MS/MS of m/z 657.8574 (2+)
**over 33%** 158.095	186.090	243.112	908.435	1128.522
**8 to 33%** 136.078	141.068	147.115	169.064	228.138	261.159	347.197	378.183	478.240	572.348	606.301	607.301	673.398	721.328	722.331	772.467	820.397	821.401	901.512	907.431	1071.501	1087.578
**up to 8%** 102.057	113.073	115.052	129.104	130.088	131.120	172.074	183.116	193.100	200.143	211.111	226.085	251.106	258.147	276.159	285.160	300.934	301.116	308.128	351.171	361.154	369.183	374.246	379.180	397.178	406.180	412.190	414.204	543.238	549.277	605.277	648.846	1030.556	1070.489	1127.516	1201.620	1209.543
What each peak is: y1 +K at 147.115, y2 +N at 261.159, y3 +I at 374.246, y5 +PT at 572.348, y6 +T at 673.398, y7 +V at 772.467, y8 +E at 901.512, y9 +E at 1030.556, y10 +G at 1087.578, y11 +N at 1201.620, b2 +LN at 228.138, b3 +G at 285.160, b4 +E at 414.204, y1-H2O at 129.104, y1-NH3 at 130.088, b2-NH3 at 211.111, b4-NH3 at 397.178, a2 at 200.143, parent-H2O^2+ at 648.846, int(NGE) at 301.116, immonium E at 102.057
Candidate peptides:
- LNGEEVTPTINK	confident
Modifications: none | Formula: C56H95N15O21 | Intensity explained: 24% | Backbone bonds with an ion: 10 of 11 | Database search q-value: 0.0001
Probably mixed in: NAGYSVDGAMAEK, 2+, precursor 656.80. Ions: b2 at 186.090, b3 at 243.112, y2 at 276.159, y3 at 347.197, b4 at 406.180, y4 at 478.240, y5 at 549.277, y6 at 606.301, y7 at 721.328, y8 at 820.397, y9 at 907.431, y11 at 1127.516

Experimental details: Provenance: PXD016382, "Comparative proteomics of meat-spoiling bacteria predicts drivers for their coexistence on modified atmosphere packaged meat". Sample conditions: material: bacterial cells; medium: meat simulation medium; time: exponential growth phase. For digestion, trypsin was used. These are HCD spectra acquired on Q Exactive HF-X.